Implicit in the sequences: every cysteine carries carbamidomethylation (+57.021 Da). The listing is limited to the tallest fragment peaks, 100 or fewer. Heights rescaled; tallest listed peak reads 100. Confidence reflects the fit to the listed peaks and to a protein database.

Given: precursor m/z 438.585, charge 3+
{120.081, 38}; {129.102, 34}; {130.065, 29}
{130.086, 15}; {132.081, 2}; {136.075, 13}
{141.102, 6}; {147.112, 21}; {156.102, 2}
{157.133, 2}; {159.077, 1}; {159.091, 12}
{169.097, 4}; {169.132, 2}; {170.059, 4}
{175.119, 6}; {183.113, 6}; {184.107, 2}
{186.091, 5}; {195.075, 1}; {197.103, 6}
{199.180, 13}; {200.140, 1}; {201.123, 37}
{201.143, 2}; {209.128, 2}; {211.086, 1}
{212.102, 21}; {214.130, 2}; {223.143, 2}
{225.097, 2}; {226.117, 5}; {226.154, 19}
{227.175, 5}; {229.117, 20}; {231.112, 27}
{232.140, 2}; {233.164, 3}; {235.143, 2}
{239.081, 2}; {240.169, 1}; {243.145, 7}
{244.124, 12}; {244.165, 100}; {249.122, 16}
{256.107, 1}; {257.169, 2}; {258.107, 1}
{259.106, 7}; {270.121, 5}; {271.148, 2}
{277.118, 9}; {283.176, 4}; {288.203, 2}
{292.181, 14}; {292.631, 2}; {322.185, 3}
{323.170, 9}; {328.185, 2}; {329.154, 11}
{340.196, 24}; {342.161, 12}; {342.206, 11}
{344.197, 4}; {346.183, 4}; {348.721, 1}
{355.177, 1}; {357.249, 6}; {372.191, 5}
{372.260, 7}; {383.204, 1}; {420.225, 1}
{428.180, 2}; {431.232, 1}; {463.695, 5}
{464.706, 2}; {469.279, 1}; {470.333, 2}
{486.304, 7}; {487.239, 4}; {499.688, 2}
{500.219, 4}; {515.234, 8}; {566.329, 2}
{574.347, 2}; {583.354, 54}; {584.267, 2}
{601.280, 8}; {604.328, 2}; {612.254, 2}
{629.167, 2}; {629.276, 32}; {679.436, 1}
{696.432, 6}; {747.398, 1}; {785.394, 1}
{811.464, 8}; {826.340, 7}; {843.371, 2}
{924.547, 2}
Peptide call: EFILDIPNKPK
Conf.: very high, 99%
Formula: C62H100N14O17; Calculated mass: 1312.7391 Da; Matched intensity: 46%; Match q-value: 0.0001; Protein match: G2/mitotic-specific cyclin-B3 (Ccnb3, Q810T2); Protein's organism: Mus musculus; Precursor neutral mass: 1312.733 Da; Order not shown by the fragments: E1-F2
Assigned peaks: y1+ (147.112), y2+ (244.165), y3+ (372.260), y4+ (486.304), y5+ (583.354), y5++ (292.181), y6+ (696.432), y6++ (348.721), y7+ (811.464), y8+ (924.547), b2+ (277.118), y1-H2O+ (129.102), y1-NH3+ (130.086), y2-H2O+ (226.154), y4-NH3+ (469.279), y4-NH3++ (235.143), y5-NH3+ (566.329), b2-H2O+ (259.106), b3-H2O+ (372.191), a2+ (249.122), int. PNK (340.196), immonium F (120.081)
Probably mixed in: GRDWNVDLIPK (3+, m/z 438.24): b2+ (214.130), b3+ (329.154), y3+ (357.249), y4+ (470.333), b4+ (515.234), b5+ (629.276), b7+ (843.371)

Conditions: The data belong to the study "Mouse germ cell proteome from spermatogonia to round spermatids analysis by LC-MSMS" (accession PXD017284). The origin of the sample is Mus musculus. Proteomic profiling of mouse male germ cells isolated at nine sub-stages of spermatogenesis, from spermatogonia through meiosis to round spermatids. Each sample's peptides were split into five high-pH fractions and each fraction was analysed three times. The sample: material: male germ cells; fraction: fraction 3. Enzyme: trypsin. Spectra from Q Exactive HF, fragmentation method HCD.